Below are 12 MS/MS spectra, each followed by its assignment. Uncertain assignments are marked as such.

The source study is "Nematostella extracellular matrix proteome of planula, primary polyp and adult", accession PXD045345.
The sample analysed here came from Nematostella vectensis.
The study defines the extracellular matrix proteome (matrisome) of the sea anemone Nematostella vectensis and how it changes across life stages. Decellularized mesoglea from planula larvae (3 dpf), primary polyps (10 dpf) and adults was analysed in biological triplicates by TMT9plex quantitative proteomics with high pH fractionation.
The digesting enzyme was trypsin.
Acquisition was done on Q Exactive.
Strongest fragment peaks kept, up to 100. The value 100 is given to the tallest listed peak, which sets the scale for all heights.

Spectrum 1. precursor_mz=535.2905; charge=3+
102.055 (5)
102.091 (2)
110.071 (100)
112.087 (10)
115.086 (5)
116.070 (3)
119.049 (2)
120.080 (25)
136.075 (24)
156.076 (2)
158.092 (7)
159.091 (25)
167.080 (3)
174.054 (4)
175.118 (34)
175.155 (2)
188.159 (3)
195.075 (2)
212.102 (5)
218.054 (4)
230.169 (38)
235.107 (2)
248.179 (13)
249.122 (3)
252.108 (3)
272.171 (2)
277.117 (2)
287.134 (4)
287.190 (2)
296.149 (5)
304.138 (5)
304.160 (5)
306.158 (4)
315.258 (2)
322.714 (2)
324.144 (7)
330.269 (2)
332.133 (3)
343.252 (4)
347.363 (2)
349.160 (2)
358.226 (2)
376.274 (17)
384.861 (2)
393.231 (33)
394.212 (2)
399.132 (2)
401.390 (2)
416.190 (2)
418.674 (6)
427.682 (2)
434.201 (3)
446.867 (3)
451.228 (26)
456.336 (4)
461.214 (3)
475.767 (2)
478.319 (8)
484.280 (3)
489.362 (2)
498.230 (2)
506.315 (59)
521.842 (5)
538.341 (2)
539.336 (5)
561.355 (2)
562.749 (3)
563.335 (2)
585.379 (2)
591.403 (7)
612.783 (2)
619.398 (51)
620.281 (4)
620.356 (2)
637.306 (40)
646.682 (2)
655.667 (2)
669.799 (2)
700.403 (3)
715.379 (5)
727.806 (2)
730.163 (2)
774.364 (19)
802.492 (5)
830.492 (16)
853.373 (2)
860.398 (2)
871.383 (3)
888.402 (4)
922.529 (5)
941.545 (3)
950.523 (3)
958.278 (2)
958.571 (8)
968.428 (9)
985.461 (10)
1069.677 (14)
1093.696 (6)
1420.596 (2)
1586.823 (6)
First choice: [+229.1629]-YLLPNHWFER
ID confidence: confident, 99%
Peak assignments:
mz,ion
102.055,immonium E
110.071,immonium H
112.087,immonium R-NH3
120.080,immonium F
136.075,immonium Y
158.092,y1-NH3
159.091,immonium W
175.118,y1
212.102,int(PN)
230.169,intact tag
249.122,int(FE-CO)
252.108,int(NH)
277.117,int(FE)
287.134,y2-NH3
296.149,int(HW-CO)
304.160,y2
324.144,int(HW)
349.160,int(PNH)
393.231,b1
434.201,y3-NH3
451.228,y3
475.767,b6-NH3++
478.319,a2
484.280,b6++
506.315,b2
591.403,a3
619.398,b3
620.281,y4-NH3
637.306,y4
715.379,b9++
774.364,y5
830.492,b5
871.383,y6-NH3
888.402,y6
950.523,b6-NH3
968.428,y7-NH3
985.461,y7

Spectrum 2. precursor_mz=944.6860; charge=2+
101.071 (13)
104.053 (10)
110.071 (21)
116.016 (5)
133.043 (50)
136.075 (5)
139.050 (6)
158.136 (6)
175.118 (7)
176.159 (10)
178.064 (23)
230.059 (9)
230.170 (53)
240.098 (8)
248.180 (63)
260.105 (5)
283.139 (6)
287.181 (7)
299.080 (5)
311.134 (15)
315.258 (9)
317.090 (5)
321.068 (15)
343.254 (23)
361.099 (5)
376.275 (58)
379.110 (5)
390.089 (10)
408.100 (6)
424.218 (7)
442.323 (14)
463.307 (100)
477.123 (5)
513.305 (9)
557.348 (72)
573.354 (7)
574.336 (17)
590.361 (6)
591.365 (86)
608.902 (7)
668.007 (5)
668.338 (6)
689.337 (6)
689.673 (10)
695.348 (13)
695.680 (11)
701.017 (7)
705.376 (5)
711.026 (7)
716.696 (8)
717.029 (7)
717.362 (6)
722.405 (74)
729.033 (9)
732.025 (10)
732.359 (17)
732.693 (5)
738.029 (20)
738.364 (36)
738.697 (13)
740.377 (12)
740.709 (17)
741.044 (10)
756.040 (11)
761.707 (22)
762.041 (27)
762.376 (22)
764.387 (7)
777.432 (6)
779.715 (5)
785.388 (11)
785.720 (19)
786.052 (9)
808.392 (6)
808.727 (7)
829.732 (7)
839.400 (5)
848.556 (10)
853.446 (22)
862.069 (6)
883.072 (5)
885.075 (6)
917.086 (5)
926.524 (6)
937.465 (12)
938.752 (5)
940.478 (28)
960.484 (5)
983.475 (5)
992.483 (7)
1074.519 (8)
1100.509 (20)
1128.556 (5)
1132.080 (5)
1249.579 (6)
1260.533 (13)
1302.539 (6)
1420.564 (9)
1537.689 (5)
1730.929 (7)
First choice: no reliable match

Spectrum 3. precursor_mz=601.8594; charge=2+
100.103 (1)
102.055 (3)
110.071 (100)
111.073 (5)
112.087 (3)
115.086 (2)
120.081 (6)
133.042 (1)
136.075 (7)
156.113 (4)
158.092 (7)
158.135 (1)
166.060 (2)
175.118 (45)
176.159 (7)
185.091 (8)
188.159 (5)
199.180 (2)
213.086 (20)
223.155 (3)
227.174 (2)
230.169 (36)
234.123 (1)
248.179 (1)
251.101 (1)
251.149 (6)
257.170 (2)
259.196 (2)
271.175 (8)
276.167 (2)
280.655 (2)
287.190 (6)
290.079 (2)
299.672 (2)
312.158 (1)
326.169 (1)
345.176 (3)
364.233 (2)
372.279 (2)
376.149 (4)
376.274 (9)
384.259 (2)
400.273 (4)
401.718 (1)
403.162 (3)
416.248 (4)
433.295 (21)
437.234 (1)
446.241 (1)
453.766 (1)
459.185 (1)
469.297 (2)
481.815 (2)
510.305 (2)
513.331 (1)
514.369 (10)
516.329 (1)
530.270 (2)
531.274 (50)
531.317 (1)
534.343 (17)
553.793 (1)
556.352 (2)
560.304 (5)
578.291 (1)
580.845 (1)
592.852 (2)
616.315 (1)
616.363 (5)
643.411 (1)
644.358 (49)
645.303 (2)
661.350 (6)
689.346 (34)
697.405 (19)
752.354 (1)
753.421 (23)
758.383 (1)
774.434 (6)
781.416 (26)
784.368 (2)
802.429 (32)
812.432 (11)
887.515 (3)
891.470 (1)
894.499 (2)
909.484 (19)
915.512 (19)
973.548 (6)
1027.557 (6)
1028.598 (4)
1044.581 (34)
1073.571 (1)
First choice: [+229.1629]-GLC[+57.0215]ELLLR
ID confidence: fairly confident, 90%
Peak assignments:
mz,ion
102.055,immonium E
112.087,immonium R-NH3
133.042,immonium C(cam)
158.092,y1-NH3
175.118,y1
230.169,intact tag
259.196,a1
271.175,y2-NH3
287.190,b1
372.279,a2
384.259,y3-NH3
400.273,b2
403.162,int(LC[+57.0215]E)
469.297,int(ELLL)
514.369,y4
560.304,b3
592.852,precursor-H2O++
643.411,y5
661.350,a4
689.346,b4
774.434,a5
802.429,b5
887.515,a6
915.512,b6
1028.598,b7

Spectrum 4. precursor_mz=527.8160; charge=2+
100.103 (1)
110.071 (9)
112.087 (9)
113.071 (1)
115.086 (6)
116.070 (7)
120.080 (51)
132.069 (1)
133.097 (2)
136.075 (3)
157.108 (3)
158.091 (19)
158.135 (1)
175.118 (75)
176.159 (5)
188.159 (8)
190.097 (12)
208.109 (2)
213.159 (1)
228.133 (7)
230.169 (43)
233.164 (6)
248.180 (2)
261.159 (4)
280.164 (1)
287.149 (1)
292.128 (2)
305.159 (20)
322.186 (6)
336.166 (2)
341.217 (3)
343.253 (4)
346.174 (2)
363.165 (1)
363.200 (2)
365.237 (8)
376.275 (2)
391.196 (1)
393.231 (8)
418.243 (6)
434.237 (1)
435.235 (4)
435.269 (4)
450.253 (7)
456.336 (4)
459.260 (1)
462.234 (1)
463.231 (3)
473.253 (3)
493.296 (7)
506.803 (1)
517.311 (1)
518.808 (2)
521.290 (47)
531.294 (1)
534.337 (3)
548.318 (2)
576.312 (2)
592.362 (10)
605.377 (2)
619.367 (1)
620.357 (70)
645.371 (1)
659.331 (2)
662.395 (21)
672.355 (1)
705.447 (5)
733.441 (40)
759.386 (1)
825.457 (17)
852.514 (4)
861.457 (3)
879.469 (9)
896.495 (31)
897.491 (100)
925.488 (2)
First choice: [+229.1629]-YLGVAFR
ID confidence: doubtful, 35%
Peak assignments:
mz,ion
112.087,immonium R-NH3
120.080,immonium F
136.075,immonium Y
157.108,y1-H2O
158.091,y1-NH3
175.118,y1
228.133,int(GVA)
230.169,intact tag
305.159,y2-NH3
322.186,y2
341.217,int(LGVA)
365.237,a1
393.231,b1
518.808,precursor-H2O++
645.371,y6-NH3
705.447,a5
733.441,b5

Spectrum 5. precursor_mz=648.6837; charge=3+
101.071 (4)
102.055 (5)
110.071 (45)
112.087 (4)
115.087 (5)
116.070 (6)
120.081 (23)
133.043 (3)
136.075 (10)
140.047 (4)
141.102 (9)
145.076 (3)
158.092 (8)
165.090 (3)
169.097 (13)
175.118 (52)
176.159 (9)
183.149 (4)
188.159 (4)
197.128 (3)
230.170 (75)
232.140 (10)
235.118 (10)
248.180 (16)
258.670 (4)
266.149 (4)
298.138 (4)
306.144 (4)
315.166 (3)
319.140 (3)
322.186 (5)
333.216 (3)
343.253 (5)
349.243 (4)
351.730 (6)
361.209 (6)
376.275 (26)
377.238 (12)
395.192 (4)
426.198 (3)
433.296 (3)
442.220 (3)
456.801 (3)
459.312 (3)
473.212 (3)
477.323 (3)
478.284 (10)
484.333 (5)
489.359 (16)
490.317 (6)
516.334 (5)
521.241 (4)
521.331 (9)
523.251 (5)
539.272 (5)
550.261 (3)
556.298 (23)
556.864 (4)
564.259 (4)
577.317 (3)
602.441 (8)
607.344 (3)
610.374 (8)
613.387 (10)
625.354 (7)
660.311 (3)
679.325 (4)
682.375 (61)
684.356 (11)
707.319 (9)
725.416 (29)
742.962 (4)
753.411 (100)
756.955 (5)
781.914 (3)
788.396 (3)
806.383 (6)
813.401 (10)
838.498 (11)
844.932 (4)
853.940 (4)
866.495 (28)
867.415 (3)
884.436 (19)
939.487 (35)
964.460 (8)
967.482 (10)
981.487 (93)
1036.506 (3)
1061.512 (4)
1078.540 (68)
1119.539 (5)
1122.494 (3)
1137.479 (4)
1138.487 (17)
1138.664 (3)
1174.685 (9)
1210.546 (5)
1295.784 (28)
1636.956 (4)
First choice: [+229.1629]-FTFGALPPAEQPHFR
ID confidence: confident, 99%
Peak assignments:
mz,ion
101.071,immonium Q
102.055,immonium E
110.071,immonium H
112.087,immonium R-NH3
120.081,immonium F
141.102,int(PA-CO)
158.092,y1-NH3
169.097,int(PA)
175.118,y1
230.170,intact tag
235.118,int(PH)
266.149,int(PPA)
298.138,int(PAE)
306.144,int(TFG)
322.186,y2
349.243,a1
377.238,b1
395.192,int(PPAE)
426.198,int(PAEQ)
442.220,y3-NH3
478.284,b2
523.251,int(PPAEQ)
539.272,y4-NH3
556.298,y4
607.344,b3-H2O
625.354,b3
660.311,int(PAEQPH)
682.375,b4
684.356,y5
725.416,a5
753.411,b5
813.401,y6
838.498,a6
866.495,b6
867.415,y7-NH3
884.436,y7
964.460,y8-NH3
981.487,y8
1061.512,y9-NH3
1078.540,y9

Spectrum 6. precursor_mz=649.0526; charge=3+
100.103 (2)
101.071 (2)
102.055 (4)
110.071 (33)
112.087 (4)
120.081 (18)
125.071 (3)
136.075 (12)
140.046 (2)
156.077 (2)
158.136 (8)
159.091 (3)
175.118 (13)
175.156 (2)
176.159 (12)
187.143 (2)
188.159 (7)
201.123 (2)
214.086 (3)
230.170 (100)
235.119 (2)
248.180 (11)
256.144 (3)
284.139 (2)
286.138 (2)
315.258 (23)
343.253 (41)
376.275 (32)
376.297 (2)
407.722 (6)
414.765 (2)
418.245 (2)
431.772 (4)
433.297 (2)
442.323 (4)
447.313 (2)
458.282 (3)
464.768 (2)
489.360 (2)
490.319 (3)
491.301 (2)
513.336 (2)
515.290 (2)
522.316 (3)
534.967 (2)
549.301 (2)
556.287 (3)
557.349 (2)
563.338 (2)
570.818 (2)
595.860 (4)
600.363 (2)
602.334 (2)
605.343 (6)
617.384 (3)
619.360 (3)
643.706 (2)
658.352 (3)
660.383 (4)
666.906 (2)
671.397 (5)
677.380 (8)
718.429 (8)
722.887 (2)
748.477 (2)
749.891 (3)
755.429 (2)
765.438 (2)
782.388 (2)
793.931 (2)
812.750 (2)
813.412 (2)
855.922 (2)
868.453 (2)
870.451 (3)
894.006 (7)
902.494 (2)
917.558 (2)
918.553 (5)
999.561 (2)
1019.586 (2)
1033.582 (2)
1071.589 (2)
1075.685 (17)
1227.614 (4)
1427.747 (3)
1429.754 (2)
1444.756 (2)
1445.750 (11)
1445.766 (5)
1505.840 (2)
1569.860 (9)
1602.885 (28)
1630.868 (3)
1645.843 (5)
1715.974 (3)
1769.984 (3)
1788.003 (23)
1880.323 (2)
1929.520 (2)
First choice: [+229.1629]-LPWEDK[+229.1629]LNDK[+229.1629]
ID confidence: confident, 99%
Peak assignments:
mz,ion
102.055,immonium E
159.091,immonium W
230.170,intact tag
315.258,a1
343.253,b1
376.275,y1
491.301,y2
534.967,y9+++
595.860,y6++
602.334,int(EDK[+229.1629])
605.343,y3
660.383,y7++
718.429,y4
755.429,b4
870.451,b5
1075.685,y5
1505.840,y8
1569.860,b9
1602.885,y9

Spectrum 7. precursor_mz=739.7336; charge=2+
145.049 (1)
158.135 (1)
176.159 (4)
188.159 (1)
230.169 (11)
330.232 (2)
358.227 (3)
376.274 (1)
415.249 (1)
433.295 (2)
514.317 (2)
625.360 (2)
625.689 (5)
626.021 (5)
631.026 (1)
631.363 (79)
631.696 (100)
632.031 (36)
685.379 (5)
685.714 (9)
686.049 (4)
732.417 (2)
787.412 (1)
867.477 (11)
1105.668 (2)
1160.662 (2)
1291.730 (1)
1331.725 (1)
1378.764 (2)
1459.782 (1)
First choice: no confident match

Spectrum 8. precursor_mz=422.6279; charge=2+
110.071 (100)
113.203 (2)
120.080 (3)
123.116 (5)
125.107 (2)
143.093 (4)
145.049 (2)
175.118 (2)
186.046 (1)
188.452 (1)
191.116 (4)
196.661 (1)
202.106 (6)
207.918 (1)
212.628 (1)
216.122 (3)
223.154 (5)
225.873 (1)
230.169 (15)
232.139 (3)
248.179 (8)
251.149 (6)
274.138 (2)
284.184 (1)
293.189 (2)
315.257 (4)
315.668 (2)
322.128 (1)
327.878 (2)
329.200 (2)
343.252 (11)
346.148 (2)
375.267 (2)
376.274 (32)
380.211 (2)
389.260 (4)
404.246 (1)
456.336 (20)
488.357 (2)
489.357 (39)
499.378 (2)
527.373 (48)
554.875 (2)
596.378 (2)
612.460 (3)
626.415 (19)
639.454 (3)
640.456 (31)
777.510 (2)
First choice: unassigned

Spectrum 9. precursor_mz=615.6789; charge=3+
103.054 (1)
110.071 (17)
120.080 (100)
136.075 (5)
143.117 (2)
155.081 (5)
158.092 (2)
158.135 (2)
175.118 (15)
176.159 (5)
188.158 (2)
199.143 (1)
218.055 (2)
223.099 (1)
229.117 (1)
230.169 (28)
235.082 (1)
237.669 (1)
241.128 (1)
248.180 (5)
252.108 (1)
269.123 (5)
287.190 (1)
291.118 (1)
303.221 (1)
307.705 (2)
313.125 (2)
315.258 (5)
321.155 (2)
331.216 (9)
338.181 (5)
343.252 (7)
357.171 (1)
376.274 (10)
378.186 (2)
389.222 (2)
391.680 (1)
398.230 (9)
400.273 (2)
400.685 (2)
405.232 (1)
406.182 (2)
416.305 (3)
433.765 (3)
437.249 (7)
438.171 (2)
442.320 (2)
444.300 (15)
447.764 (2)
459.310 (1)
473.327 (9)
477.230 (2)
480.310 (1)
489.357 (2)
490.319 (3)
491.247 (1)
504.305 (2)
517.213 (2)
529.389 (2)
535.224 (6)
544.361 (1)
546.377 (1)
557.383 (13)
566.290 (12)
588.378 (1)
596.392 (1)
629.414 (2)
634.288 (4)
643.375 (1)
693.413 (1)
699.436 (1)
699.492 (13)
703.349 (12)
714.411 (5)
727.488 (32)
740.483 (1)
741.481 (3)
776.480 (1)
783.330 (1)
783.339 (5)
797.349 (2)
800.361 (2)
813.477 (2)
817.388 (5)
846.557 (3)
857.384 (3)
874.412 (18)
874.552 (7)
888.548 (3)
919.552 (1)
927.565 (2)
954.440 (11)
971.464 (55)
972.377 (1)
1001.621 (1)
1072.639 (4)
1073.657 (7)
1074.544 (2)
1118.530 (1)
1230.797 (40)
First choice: [+229.1629]-TLLGLFPGNHEVYR
ID confidence: confident, 99%
Peak assignments:
mz,ion
110.071,immonium H
120.080,immonium F
136.075,immonium Y
155.081,int(PG)
158.092,y1-NH3
175.118,y1
229.117,int(EV)
230.169,intact tag
252.108,int(NH)
269.123,int(PGN)
303.221,a1
321.155,y2-NH3
331.216,b1
338.181,y2
400.685,y6-NH3++
406.182,int(PGNH)
416.305,a2
437.249,y3
438.171,int(GNHE)
444.300,b2
477.230,y8-H2O++
529.389,a3
535.224,int(PGNHE)
557.383,b3
566.290,y4
596.392,b4-H2O
634.288,int(PGNHEV)
699.492,a5
703.349,y5
727.488,b5
800.361,y6-NH3
817.388,y6
846.557,a6
857.384,y7-NH3
874.412,y7
874.552,b6
954.440,y8-NH3
971.464,y8
1118.530,y9

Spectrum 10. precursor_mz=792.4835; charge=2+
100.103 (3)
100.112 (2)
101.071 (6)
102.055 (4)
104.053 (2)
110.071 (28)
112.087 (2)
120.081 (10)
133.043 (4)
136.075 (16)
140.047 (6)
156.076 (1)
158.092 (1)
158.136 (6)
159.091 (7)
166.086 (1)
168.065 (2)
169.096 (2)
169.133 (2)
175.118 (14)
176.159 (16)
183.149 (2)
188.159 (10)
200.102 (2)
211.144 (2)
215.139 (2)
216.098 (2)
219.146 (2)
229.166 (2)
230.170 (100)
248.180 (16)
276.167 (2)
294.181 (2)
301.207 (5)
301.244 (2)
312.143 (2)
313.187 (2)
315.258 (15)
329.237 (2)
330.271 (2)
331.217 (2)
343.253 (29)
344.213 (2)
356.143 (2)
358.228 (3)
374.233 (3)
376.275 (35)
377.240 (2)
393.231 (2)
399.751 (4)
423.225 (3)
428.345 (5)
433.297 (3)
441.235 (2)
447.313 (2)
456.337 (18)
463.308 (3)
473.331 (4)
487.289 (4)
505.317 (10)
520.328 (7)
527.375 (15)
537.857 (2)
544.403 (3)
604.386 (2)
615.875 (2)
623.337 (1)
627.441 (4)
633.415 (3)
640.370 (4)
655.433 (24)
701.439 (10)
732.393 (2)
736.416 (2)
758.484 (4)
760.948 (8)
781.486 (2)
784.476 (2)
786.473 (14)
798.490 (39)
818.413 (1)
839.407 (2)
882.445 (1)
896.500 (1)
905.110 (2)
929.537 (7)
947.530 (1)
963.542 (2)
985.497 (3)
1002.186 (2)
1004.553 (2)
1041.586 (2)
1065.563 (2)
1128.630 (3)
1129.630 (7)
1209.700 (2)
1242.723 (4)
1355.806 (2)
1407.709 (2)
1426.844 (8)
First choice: [+229.1629]-LIAQMPPVEK[+229.1629]
ID confidence: confident, 99%
Peak assignments:
mz,ion
101.071,immonium Q
102.055,immonium E
104.053,immonium M
230.170,intact tag
294.181,int(PPV)
313.187,int(IAQ)
315.258,a1
343.253,b1
376.275,y1
399.751,y5++
423.225,int(PPVE)
428.345,a2
456.337,b2
505.317,y2
527.375,b3
604.386,y3
627.441,a4
655.433,b4
701.439,y4
758.484,a5
786.473,b5
798.490,y5
929.537,y6
1128.630,y8

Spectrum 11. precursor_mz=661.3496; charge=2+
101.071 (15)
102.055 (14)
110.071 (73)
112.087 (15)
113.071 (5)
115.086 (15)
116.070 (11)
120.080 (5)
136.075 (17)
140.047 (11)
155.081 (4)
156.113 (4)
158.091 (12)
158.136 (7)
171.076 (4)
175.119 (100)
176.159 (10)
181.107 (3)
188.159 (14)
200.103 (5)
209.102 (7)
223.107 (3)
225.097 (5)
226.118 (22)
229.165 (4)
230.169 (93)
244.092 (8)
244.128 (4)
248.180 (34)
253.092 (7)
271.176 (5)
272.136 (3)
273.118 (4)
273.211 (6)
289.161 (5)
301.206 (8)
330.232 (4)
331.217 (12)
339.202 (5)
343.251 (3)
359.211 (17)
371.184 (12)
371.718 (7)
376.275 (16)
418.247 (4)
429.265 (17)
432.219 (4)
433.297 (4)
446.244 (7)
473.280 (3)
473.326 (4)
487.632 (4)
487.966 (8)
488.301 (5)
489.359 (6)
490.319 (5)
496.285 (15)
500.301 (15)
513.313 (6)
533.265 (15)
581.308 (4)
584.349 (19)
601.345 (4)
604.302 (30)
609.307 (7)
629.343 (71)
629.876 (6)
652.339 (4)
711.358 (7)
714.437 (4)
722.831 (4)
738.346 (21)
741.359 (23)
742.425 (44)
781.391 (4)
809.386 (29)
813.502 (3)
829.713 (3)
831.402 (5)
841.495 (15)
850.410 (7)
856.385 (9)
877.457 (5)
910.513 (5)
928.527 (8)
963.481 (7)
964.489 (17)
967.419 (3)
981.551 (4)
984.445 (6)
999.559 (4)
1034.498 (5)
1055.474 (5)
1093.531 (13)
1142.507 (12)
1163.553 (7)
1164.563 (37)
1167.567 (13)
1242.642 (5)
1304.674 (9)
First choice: [+229.1629]-ESYEAPQLR
ID confidence: fairly confident, 90%
Peak assignments:
mz,ion
101.071,immonium Q
102.055,immonium E
112.087,immonium R-NH3
136.075,immonium Y
158.091,y1-NH3
175.119,y1
230.169,intact tag
271.176,y2-NH3
331.217,a1
339.202,int(PQL)
359.211,b1
418.247,a2
446.244,b2
496.285,y4-NH3
513.313,y4
581.308,a3
584.349,y5
609.307,b3
652.339,precursor-H2O++
738.346,b4
781.391,a5
809.386,b5
963.481,y8
1034.498,b7

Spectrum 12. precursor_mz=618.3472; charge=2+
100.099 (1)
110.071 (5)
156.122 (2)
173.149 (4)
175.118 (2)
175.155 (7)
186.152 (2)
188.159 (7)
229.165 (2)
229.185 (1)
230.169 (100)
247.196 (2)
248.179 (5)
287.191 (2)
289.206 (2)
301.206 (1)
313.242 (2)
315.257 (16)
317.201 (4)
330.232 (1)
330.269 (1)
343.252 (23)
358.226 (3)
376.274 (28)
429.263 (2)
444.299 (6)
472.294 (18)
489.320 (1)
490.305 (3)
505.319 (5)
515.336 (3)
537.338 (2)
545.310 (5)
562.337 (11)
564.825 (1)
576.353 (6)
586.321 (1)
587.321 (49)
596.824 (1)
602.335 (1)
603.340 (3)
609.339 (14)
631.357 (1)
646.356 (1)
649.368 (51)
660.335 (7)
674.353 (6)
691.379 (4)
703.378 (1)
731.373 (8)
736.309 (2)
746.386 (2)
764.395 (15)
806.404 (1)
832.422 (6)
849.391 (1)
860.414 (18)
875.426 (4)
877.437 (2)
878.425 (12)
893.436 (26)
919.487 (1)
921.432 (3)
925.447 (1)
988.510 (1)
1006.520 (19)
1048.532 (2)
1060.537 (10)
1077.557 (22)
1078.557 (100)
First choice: [+229.1629]-LEDSGEK[+229.1629]
ID confidence: fairly confident, 95%
Peak assignments:
mz,ion
230.169,intact tag
315.257,a1
343.252,b1
376.274,y1
444.299,a2
472.294,b2
505.319,y2
545.310,y3-NH3
562.337,y3
587.321,b3
609.339,precursor-H2O++
631.357,y4-H2O
646.356,a4
649.368,y4
674.353,b4
703.378,a5
731.373,b5
746.386,y5-H2O
764.395,y5
832.422,a6
860.414,b6
875.426,y6-H2O
893.436,y6